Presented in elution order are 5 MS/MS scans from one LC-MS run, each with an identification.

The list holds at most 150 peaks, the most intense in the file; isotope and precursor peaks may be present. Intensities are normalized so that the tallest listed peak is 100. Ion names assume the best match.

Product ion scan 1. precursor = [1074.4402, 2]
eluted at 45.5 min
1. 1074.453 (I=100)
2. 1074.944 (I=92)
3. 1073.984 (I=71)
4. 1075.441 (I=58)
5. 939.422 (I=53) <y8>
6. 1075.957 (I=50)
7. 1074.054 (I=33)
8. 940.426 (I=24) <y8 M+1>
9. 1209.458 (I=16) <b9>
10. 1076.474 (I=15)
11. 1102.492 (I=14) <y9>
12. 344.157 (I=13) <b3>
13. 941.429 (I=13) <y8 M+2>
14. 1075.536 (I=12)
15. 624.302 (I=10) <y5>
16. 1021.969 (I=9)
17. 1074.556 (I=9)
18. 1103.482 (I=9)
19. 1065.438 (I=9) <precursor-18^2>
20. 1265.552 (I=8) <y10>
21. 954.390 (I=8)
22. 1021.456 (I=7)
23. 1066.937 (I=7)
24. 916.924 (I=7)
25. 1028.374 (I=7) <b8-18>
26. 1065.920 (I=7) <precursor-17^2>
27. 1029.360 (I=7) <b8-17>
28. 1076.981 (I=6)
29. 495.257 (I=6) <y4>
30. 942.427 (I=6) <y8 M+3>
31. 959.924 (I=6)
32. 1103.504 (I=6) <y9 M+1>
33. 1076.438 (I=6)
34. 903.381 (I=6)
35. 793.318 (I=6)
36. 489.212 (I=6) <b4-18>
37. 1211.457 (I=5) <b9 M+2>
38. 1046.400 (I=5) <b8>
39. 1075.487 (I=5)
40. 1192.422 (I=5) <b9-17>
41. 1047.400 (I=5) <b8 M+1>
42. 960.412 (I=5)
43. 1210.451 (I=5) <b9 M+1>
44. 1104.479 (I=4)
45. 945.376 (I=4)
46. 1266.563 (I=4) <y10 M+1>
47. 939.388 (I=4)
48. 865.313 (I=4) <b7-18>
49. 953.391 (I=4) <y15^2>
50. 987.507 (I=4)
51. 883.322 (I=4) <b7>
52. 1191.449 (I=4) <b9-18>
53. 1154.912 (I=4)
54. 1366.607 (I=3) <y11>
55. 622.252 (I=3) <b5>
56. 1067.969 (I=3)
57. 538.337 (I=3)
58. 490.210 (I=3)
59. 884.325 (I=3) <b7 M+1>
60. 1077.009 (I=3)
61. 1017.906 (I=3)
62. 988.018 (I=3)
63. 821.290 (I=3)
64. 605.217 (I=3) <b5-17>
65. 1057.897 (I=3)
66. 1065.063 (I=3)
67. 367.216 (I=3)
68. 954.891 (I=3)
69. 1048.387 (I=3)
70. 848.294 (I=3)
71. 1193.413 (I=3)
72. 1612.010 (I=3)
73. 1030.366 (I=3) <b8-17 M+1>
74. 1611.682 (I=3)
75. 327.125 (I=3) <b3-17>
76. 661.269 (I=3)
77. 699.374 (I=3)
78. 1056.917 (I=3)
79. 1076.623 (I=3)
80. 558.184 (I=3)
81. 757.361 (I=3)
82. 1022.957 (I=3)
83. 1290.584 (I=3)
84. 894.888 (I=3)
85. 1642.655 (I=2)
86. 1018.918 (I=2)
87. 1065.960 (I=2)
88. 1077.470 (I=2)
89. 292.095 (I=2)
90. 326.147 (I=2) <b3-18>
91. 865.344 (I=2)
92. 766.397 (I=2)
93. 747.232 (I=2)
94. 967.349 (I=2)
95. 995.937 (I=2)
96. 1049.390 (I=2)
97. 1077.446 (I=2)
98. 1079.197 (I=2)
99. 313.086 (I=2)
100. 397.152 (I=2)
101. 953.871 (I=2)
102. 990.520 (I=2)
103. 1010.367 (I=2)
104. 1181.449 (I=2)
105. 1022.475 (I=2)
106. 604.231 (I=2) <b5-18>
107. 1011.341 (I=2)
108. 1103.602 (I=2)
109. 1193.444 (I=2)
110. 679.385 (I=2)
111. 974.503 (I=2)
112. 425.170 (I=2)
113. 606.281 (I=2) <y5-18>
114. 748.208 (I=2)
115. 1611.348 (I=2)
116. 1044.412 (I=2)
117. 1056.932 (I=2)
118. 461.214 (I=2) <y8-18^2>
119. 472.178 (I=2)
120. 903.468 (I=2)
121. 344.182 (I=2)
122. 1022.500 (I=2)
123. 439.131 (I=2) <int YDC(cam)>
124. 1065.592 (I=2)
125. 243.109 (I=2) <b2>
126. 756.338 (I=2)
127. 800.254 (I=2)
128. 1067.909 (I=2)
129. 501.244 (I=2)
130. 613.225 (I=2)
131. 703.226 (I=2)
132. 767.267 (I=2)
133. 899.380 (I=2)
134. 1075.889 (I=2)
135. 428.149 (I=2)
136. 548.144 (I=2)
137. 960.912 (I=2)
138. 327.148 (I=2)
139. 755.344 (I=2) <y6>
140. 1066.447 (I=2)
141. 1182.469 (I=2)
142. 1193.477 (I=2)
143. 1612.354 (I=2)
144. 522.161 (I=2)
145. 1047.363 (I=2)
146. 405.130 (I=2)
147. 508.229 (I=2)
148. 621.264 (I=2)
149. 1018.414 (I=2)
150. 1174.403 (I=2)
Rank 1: NQTYDC(cam)TYYPSMEGQYK - 98%
PTMs: carbamidomethylation on C6
Cleavages seen: 10 of 16

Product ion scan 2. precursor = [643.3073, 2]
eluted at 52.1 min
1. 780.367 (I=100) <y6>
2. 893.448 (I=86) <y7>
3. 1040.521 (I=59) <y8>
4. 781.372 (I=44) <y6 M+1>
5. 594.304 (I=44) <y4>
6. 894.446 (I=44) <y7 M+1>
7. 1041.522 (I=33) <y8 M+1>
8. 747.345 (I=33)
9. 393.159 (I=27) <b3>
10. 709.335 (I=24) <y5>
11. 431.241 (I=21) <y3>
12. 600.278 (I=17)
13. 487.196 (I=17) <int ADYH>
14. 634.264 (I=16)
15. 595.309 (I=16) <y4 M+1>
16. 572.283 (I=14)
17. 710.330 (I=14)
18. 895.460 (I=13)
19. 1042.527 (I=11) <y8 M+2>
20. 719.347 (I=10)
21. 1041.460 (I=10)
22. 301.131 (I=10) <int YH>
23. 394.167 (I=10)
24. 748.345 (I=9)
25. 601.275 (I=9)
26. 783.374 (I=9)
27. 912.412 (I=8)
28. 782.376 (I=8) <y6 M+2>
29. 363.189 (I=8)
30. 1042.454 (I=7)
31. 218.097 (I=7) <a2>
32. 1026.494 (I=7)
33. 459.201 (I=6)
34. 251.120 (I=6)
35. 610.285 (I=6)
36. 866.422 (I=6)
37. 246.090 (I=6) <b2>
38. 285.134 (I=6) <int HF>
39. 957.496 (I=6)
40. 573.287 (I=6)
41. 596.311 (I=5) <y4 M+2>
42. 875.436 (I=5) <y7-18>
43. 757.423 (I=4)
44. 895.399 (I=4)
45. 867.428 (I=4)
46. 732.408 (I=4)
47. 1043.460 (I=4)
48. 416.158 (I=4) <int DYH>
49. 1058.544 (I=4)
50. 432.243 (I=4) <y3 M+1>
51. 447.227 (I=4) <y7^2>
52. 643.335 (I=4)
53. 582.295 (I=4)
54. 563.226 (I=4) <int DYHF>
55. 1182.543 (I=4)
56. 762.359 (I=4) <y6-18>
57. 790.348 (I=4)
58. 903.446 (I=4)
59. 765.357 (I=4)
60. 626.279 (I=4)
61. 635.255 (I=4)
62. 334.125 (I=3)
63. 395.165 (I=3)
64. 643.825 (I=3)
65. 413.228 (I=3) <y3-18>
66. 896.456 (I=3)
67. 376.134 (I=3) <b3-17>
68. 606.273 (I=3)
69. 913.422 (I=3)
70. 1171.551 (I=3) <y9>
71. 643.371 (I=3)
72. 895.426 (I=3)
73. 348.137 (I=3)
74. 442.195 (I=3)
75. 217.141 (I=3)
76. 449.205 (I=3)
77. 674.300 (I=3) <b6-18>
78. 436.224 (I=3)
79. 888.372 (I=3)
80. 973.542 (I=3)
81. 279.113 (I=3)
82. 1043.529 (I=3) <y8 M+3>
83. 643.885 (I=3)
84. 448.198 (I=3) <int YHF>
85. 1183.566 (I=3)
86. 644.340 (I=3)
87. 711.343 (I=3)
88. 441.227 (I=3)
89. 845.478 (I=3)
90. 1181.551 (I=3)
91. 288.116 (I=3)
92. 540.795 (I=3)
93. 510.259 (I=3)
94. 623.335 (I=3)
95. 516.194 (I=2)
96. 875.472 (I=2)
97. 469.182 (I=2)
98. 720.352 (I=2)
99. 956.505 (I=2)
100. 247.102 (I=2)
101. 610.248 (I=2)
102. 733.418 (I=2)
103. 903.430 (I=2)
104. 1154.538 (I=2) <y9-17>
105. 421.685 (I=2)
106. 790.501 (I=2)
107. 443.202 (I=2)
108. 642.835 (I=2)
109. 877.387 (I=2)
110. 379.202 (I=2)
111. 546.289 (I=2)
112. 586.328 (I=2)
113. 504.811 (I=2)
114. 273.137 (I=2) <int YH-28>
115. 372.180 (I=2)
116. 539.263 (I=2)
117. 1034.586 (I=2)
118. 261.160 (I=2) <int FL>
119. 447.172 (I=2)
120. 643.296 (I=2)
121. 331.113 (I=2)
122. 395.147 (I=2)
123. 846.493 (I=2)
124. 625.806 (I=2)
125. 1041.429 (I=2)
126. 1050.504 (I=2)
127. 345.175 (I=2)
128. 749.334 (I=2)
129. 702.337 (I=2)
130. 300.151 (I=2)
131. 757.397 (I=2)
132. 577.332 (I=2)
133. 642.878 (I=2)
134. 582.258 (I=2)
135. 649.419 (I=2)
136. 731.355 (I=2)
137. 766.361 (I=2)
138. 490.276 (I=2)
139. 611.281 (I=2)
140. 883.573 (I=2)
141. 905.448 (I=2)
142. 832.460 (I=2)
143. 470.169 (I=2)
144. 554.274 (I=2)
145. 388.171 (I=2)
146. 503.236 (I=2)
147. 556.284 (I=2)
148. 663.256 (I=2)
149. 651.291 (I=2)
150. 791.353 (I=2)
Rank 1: NMFLADYHFK - 99%
PTMs: none
Cleavages seen: 7 of 9

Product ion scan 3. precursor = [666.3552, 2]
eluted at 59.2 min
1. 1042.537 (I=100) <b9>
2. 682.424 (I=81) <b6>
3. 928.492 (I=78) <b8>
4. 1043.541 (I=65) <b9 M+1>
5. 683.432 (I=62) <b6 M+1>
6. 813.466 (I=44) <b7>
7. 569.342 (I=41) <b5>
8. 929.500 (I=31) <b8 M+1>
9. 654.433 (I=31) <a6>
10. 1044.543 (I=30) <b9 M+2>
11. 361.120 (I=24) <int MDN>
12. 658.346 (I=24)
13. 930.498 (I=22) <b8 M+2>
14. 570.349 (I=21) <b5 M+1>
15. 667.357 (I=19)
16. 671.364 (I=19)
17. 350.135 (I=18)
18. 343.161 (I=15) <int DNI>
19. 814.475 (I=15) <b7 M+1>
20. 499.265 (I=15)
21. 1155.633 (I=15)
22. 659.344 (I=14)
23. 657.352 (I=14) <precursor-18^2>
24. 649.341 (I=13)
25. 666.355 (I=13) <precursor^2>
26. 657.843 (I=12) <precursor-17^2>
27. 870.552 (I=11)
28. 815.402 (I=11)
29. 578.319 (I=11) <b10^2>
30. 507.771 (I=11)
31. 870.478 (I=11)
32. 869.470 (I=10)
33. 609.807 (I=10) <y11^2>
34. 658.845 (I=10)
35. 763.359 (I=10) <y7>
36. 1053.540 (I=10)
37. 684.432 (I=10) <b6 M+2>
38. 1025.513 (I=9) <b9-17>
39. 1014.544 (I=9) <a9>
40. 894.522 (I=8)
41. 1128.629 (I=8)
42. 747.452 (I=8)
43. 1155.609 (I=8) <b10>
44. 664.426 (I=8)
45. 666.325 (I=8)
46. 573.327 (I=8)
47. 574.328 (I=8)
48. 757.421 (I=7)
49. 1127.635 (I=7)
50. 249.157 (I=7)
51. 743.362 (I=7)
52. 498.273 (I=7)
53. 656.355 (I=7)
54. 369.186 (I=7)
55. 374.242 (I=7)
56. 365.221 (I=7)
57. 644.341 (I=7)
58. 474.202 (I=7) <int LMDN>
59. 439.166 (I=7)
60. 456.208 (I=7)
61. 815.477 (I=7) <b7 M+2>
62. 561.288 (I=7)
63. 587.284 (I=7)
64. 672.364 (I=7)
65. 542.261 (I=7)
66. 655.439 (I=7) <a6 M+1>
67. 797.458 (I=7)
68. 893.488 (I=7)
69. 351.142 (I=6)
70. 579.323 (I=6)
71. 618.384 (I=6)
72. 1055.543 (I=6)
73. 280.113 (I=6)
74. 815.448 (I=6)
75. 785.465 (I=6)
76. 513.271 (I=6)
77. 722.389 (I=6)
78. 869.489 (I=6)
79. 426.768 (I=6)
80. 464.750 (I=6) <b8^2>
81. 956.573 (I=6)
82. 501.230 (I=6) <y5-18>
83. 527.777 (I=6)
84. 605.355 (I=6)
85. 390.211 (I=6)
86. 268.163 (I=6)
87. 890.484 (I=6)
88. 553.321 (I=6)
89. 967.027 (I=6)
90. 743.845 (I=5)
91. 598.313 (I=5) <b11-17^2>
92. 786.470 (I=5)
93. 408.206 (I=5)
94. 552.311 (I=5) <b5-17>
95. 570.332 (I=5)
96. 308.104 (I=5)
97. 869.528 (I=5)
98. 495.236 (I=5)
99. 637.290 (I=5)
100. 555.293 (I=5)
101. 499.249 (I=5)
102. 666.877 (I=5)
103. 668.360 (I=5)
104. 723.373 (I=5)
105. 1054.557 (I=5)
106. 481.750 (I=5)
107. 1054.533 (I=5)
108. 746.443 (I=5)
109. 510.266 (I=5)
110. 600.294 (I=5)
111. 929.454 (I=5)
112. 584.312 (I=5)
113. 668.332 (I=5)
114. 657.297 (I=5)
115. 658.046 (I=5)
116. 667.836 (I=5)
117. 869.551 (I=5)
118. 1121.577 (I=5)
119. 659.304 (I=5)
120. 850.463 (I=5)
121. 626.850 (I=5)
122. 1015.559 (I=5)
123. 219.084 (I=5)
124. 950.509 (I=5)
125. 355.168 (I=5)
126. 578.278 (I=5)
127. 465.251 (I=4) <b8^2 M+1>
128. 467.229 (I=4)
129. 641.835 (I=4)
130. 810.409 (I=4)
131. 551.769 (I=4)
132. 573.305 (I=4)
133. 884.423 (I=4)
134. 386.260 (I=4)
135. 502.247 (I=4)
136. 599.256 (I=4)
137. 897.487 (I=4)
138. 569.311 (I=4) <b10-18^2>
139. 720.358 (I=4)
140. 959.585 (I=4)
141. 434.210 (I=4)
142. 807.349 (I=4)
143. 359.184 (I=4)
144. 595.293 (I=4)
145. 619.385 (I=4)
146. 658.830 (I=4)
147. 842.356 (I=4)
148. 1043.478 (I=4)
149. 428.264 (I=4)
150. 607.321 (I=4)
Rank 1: IRDALLMDNIGT - 99%
PTMs: none
Cleavages seen: 7 of 11

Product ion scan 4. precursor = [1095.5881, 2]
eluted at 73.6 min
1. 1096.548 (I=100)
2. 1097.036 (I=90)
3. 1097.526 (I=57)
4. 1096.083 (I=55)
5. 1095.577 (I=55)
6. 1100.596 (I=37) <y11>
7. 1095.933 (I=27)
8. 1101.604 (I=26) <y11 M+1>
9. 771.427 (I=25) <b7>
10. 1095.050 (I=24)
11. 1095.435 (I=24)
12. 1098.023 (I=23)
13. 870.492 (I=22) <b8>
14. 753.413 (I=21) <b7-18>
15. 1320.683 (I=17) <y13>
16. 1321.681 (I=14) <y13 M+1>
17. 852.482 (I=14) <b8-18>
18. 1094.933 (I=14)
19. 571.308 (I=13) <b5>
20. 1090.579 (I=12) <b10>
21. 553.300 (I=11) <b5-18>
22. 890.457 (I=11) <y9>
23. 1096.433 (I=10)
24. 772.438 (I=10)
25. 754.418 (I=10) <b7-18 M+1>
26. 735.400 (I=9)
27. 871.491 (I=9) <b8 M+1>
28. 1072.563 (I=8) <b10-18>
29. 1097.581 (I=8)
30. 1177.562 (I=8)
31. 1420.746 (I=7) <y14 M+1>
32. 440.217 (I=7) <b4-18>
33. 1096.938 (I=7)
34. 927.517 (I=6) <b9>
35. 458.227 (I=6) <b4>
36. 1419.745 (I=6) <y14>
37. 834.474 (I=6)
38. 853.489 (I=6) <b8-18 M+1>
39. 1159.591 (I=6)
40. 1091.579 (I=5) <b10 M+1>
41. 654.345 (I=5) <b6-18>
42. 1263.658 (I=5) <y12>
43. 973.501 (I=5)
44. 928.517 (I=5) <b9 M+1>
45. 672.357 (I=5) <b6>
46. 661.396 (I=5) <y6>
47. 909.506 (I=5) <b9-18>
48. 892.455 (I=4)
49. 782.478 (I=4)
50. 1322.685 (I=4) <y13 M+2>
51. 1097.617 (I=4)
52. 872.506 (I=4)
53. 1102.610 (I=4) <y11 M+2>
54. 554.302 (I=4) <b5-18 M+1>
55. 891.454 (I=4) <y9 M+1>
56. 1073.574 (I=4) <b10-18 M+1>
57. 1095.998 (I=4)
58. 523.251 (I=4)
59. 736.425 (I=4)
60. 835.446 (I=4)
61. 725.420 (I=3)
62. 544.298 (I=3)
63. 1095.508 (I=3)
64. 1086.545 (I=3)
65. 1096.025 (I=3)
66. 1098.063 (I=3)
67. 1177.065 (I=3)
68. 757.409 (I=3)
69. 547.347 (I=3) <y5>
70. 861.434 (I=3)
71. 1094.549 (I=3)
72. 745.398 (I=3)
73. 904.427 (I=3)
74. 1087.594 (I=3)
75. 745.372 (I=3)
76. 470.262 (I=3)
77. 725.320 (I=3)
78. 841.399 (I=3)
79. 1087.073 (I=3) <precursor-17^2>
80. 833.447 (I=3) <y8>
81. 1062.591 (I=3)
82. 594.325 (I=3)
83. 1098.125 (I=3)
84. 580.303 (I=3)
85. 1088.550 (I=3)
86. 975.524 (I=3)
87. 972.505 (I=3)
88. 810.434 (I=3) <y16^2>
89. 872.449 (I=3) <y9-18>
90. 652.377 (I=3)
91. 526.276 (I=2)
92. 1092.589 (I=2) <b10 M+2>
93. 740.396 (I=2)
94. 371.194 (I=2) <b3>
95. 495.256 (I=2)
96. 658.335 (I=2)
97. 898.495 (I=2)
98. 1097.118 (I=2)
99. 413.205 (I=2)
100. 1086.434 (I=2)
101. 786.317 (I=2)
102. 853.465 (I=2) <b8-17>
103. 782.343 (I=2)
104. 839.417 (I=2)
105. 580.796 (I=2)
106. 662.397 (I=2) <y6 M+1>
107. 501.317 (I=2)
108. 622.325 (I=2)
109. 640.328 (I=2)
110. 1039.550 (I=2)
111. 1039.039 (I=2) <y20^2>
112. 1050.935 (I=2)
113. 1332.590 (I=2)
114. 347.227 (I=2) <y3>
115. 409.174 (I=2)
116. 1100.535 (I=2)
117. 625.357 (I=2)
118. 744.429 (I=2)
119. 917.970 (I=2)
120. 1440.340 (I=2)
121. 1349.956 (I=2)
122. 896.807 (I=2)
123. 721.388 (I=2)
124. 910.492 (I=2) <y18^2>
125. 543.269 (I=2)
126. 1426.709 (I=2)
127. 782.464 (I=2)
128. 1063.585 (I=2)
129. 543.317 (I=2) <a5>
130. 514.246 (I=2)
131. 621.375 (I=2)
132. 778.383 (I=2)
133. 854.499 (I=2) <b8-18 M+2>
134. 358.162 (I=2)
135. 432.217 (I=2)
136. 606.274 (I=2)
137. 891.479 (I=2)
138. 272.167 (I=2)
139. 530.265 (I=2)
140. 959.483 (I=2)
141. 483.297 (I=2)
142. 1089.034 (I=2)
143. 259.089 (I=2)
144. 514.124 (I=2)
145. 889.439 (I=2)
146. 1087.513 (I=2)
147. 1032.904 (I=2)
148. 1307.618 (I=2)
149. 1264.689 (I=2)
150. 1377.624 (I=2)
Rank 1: LQESITVVGYPIGGDNLSVTK - 99%
PTMs: none
Cleavages seen: 14 of 20

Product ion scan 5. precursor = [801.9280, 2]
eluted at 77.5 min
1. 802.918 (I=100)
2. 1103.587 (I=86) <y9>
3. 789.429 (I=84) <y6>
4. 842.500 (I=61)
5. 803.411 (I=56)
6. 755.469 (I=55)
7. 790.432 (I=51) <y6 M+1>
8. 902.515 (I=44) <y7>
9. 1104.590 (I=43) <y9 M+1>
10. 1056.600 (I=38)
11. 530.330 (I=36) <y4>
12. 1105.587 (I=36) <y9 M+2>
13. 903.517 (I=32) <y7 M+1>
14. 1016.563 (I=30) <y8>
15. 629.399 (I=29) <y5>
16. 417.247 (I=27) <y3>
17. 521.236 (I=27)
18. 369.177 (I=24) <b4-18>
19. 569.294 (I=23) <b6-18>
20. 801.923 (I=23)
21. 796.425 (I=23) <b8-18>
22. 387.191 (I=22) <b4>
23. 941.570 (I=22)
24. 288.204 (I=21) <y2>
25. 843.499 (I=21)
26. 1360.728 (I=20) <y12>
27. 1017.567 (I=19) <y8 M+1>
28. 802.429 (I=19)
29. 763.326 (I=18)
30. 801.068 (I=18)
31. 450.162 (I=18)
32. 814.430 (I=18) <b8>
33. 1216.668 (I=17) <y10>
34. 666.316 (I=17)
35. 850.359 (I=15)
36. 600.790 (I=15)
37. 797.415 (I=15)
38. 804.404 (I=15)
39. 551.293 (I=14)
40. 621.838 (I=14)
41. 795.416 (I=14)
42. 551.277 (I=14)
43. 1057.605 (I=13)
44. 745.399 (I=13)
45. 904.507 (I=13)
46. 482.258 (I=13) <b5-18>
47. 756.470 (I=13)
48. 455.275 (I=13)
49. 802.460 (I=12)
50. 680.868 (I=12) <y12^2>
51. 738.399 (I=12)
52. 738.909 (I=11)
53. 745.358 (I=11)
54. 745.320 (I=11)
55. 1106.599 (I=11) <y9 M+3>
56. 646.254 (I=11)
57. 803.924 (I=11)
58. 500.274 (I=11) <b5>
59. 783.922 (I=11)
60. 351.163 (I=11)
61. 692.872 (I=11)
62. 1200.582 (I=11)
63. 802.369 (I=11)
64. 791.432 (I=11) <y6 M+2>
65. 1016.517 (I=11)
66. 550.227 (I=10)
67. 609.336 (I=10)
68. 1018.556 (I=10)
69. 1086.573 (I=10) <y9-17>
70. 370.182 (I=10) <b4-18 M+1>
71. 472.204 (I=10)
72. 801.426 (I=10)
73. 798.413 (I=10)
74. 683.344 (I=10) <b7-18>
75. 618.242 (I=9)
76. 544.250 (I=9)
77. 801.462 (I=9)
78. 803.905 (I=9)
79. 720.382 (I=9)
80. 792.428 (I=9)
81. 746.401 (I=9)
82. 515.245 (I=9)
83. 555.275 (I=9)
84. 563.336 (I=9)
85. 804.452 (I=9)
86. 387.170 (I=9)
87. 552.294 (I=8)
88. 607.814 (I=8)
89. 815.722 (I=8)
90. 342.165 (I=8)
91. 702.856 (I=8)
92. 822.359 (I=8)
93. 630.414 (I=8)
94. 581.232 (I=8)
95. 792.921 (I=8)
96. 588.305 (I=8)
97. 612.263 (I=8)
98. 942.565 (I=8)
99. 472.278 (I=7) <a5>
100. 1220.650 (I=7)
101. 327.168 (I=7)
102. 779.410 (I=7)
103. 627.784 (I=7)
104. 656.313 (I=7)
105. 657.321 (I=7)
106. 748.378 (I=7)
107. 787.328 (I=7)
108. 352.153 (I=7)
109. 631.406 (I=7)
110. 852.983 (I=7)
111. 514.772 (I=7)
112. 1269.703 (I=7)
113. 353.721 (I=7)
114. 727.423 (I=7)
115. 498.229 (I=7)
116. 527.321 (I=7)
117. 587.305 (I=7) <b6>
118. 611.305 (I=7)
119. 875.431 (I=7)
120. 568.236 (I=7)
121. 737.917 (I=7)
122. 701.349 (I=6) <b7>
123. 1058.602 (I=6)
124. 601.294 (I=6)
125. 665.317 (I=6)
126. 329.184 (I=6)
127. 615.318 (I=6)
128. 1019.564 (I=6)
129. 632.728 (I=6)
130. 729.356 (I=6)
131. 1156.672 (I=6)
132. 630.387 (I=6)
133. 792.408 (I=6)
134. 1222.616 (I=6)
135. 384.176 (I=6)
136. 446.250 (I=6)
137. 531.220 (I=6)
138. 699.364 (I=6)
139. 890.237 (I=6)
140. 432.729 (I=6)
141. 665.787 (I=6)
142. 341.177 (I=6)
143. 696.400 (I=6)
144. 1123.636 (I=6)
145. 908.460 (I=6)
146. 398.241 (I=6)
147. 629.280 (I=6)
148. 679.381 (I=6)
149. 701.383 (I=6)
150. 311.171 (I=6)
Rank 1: EIGSLSNLC(cam)VLEIR - 99%
PTMs: carbamidomethylation on C9
Cleavages seen: 10 of 13

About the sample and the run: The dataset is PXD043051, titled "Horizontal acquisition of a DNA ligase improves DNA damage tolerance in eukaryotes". Sample: Adineta vaga. Conditions of this sample: material: whole animal soluble protein extract. Proteins were proteolysed with trypsin. Measured on timsTOF Pro.